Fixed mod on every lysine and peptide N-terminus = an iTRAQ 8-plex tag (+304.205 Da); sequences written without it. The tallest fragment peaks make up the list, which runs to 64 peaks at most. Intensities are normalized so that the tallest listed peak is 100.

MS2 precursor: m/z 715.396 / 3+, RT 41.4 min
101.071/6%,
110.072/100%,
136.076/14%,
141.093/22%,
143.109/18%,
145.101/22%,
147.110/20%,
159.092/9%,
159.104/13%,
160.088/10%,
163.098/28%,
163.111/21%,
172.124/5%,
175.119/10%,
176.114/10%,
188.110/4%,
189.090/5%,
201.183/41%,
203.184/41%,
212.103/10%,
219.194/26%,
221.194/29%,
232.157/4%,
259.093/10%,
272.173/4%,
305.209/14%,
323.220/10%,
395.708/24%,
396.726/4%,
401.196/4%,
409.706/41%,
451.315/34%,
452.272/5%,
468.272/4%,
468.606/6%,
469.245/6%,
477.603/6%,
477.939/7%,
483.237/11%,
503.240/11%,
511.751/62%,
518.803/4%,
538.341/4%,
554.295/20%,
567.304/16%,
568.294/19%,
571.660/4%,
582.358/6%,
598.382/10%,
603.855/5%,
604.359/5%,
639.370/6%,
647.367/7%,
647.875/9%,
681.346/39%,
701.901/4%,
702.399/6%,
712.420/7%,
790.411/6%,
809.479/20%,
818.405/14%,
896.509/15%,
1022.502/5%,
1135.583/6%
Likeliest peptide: FDNHFGLISPNFK
Probability: 99%
Other contenders: none
Modifications: only the fixed ones; Formula: C87[13C]14H150N24[15N]2O25; Explained intensity: 46%; Neutral mass: 2143.166 Da; Cleavage: one end was not made by the enzyme; Residues the ladder does not order: F1-D2
Annotated peaks: 110.07 Imm-H; 511.75 b6^2; 409.71 b4^2; 681.35 b3; 451.32 y1; 809.48 y4; 568.29 b7^2; 567.30 b2; 896.51 y5; 818.41 b4; 305.21 whole tag; 483.24 b5^2; 503.24 b6-NH3^2; 212.10 int PN; 598.38 y2; 712.42 y3; 1135.58 b7; 790.41 a4; 1022.50 b6; 396.73 y4-NH3^2; 401.20 b4-NH3^2

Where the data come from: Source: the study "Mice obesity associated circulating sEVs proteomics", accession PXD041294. Sample conditions: organism: Mus musculus; strain: C57BL/6; material: circulating small extracellular vesicles from blood; extract: ultracentrifugation-purified small extracellular vesicles, tryptic peptides; diet: control diet and high fat diet samples mixed (iTRAQ). Proteolysis: trypsin. Acquired on Q Exactive.